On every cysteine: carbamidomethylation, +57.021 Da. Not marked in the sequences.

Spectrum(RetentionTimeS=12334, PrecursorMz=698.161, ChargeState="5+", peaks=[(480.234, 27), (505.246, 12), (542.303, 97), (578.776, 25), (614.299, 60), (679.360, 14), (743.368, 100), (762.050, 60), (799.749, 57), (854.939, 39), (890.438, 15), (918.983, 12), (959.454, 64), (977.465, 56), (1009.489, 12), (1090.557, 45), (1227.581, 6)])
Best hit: RAVEGTEFSILNDAFKGPTLIAFSNEHPGAAAR, 90%
Elemental formula: C155H240N44O48
Monoisotopic mass: 3485.7692 Da
Explained intensity: 100%
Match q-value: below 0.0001
Protein match: Large ribosomal subunit protein uL10 (rplJ, Q88QP3)
Peak assignments: 480.234 b9-18(2+) | 505.246 y10(2+) | 542.303 y6 | 578.776 y11(2+) | 614.299 y12(2+) | 679.360 y7 | 743.368 b7 | 762.050 y22(3+) | 799.749 y23(3+) | 854.939 y17(2+) | 890.438 b8 | 918.983 y18(2+) | 959.454 b9-18 | 977.465 b9 | 1009.489 y10 | 1090.557 b10 | 1227.581 y12

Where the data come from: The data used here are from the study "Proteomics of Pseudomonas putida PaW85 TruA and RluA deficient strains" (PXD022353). The sample is from Pseudomonas putida KT2440. Sample details: strain: PaW85 (KT2440 isogenic); material: whole cells; genotype: rluA deletion; medium: M9 glucose + casamino acids; time: mid-log phase. The proteins underwent trypsin digestion. Spectra were acquired on LTQ Orbitrap XL.